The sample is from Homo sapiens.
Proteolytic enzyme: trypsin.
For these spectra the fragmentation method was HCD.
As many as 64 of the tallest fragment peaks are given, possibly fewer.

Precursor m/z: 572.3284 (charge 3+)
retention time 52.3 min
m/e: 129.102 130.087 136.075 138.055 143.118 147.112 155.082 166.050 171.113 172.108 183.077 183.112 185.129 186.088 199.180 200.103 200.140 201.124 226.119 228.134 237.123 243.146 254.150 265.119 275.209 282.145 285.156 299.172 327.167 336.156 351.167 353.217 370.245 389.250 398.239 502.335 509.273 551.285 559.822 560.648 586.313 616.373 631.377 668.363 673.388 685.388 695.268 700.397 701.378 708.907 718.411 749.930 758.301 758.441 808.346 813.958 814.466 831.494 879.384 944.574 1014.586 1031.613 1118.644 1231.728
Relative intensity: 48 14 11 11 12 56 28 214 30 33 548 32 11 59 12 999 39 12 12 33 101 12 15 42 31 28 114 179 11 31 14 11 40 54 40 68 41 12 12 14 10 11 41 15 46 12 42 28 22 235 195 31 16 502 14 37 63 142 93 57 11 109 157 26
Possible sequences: {"AQVANLSSLLSELNKK": "99%"}
Formula: C74H131N21O25
Precursor mass error: +0.5 ppm
Intensity explained: 83%
Cleavages seen: 14 of 15
Source protein: Angiopoietin-related protein 7 (ANGPTL7, O43827)
Protein positions: 54-69
Organism: Homo sapiens
Precursor neutral mass: 1713.963 Da
What each peak is: b2 (200.103); b2-NH3 (183.077); y14 2+ (758.441); y13 2+ (708.907); y6 (718.411); b3 (299.172); y10 (1118.644); y7 (831.494); int(VAN) (285.156); y9 (1031.613); y4 (502.335); y7-NH3 (814.466); int(AN) (186.088); y8 (944.574); y1 (147.112); y3 (389.250); y1-H2O (129.102); y12 2+ (673.388); y5 (631.377); int(VANL) (398.239); int(QV-CO) (200.140); y15-NH3 2+ (813.958); int(QV) (228.134); a2 (172.108); int(LS-H2O) (183.112); y2 (275.209); y14-NH3 2+ (749.930); int(VA) (171.113); y6-H2O (700.397); b3-NH3 (282.145); y11 (1231.728); y6-NH3 (701.378); y1-NH3 (130.087); y10 2+ (559.822); int(LS) (201.124); int(NK) (243.146); int(VA-CO) (143.118); y11 2+ (616.373); y9-NH3 (1014.586)